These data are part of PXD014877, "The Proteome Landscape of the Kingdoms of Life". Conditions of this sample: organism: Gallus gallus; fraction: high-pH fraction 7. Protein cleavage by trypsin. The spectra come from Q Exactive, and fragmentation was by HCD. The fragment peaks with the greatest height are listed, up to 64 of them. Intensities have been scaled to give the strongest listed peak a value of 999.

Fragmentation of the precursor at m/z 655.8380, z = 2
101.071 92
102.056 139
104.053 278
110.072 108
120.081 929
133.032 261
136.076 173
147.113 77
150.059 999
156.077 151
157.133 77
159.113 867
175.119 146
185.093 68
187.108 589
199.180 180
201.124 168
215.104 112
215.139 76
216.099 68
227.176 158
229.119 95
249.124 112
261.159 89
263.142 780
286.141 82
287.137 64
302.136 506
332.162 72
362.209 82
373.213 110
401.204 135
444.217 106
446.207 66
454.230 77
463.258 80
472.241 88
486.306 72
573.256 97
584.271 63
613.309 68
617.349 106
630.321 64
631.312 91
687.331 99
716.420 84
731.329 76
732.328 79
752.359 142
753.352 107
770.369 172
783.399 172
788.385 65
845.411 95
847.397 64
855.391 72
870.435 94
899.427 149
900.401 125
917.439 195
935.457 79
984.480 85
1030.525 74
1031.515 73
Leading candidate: SVDVANTTFLLM
Estimated probability: 0.99
Elemental formula: C58H95N13O19S | Calculated mass: 1309.6588 Da | Mass error: +2.0 ppm | Intensity explained: 64% | Organism: Gallus gallus | Precursor neutral mass: 1309.661 Da | Termini: one end was not made by the enzyme
Marked peaks:
- 104.053: immonium M
- 120.081: immonium F
- 150.059: y1
- 159.113: a2
- 187.108: b2
- 199.180: internal LL-CO
- 215.104: internal VD
- 216.099: internal NT
- 227.176: internal LL
- 249.124: internal TF
- 261.159: internal FL
- 263.142: y2
- 286.141: internal DVA
- 287.137: internal ANT
- 302.136: b3
- 362.209: internal TFL
- 401.204: b4
- 454.230: b5-H2O
- 463.258: internal TTFL
- 472.241: b5
- 687.331: b7
- 770.369: b8-H2O
- 788.385: b8
- 917.439: b9-H2O
- 935.457: b9
- 1030.525: b10-H2O
- 1031.515: b10-NH3